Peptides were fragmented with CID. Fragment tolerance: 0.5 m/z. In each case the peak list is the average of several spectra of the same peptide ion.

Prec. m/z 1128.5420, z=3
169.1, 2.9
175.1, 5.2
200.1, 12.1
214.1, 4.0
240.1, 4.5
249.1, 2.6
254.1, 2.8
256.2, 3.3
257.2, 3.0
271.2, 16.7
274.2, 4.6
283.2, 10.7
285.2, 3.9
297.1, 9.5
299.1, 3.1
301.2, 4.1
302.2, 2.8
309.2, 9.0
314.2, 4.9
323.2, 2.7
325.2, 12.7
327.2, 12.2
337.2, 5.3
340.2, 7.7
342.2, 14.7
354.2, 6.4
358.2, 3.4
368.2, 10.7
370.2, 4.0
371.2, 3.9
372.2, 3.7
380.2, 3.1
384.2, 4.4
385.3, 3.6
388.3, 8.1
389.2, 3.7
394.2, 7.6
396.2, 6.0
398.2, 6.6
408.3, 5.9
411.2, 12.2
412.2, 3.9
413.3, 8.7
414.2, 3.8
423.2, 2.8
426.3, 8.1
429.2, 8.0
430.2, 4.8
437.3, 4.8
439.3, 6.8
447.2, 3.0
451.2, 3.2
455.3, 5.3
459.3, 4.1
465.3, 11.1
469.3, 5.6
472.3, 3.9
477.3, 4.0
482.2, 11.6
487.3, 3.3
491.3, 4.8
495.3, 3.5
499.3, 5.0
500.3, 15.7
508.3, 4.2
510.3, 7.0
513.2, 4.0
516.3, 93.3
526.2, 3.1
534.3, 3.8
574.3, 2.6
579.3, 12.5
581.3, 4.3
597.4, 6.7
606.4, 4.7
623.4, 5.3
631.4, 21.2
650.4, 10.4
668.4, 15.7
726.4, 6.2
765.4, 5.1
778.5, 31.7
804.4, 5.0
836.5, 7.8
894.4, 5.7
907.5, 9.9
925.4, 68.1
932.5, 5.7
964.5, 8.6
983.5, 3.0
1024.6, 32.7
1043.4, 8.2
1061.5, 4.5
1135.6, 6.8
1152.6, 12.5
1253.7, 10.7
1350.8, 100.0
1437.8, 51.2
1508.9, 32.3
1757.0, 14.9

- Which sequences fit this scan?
  AQAAASPAPAAGPGQM[+15.9949]SFTFASPTQVFFDGANVR 99%

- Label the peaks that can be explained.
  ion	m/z
y(1)	175.1
b(2)	200.1
b(3)-NH3	254.1
b(3)	271.2
y(2)	274.2
a(4)	314.2
b(4)-NH3	325.2
b(4)	342.2
y(3)-H2O	370.2
y(3)	388.3
b(5)-NH3	396.2
b(5)	413.3
y(4)	459.3
a(6)	472.3
b(6)-H2O	482.2
b(6)	500.3
y(5)	516.3
b(7)-H2O	579.3
b(7)	597.4
y(6)	631.4
b(8)-H2O	650.4
b(8)	668.4
b(9)	765.4
y(7)	778.5
b(10)	836.5
b(11)	907.5
y(8)	925.4
b(12)	964.5
y(9)	1024.6
b(13)	1061.5
y(10)-NH3	1135.6
y(10)	1152.6
y(11)	1253.7
y(12)	1350.8
y(13)	1437.8
y(14)	1508.9
y(16)	1757.0